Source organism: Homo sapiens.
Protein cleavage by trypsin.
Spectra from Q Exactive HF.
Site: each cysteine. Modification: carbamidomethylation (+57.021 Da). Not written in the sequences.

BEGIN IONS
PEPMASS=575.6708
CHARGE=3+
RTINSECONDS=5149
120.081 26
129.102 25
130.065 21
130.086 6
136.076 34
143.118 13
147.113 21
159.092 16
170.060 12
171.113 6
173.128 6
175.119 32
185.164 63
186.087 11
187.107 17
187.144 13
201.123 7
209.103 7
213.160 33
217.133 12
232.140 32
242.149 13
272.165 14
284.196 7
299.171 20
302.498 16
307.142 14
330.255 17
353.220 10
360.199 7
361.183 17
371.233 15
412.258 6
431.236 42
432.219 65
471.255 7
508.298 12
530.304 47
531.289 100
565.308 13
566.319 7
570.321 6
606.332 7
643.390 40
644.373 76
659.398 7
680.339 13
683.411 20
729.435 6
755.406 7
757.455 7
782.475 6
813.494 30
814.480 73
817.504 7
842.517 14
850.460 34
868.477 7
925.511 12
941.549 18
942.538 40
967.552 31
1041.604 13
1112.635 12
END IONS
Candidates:
#1 VLSALQAVQGLLVAQ(deam)GR with an M+1 precursor: fairly high, 90%
Modified residues: deamidation on Q15 | Elemental formula: C76H134N22O23 | Explained intensity: 55% | Bond coverage: 13 of 16 | Organism: Homo sapiens | Order not fixed by the main ion series: V1-L2, S3-A4, L5-Q6
Marked peaks:
ion	m/z
internal AV-CO	143.118
internal AV	171.113
internal LS-CO	173.128
y1	175.119
a2	185.164
internal QG	186.087
internal LS	201.123
b2	213.160
y2	232.140
internal LQ	242.149
internal GLL	284.196
internal QAV	299.171
b4-H2O	353.220
y3	361.183
b4	371.233
internal LQAV	412.258
y4	432.219
y5	531.289
y6	644.373
b7	683.411
y7	757.455
b8	782.475
y8	814.480
y9-NH3	925.511
y9	942.538
b10	967.552
y10	1041.604
y11	1112.635